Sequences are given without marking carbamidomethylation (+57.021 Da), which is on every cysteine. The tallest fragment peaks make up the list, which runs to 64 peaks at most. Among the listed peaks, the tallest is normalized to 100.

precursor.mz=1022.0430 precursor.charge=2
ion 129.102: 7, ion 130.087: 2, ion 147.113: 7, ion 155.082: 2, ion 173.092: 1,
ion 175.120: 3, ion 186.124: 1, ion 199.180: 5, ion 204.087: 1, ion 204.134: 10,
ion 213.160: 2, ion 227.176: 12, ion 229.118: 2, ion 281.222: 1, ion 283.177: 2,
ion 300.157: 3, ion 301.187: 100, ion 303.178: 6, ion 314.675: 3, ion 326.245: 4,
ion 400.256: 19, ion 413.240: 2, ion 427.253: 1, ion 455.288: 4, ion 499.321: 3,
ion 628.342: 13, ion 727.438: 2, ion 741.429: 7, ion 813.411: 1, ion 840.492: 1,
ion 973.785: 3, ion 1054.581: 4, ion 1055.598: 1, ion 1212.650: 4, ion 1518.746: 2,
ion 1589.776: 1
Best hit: ILVEAGTM(ox)GTGGNVDIVVPGK
Est. probability: 99%
Close rivals: none in contention
Mods: oxidation on M8; Explained intensity: 82%; Protein's organism: Trypanosoma brucei; Measured neutral mass: 2042.071 Da; Order taken from the database: A5-M8, G9-T10, G11-V14, D15-I16
Explained peaks: 129.102 y1-18; 130.087 y1-17; 147.113 y1; 155.082 internal PG; 186.124 y2-18; 199.180 a2; 204.134 y2; 213.160 internal LV; 227.176 b2; 229.118 internal VE; 283.177 y3-18; 300.157 internal VEA; 301.187 y3; 326.245 b3; 400.256 y4; 413.240 internal LVEA; 427.253 internal VDIV; 455.288 b4; 499.321 y5; 727.438 y7; 813.411 b8-18; 1054.581 y11; 1212.650 y13

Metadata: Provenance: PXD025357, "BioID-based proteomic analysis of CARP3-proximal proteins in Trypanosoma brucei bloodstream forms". The biological source of the sample is Trypanosoma brucei. Experimental condition: material: cells; time: bloodstream form. The enzyme used for digestion was trypsin. The instrument was Q Exactive. Note that fragments of known charge are reported as if singly charged.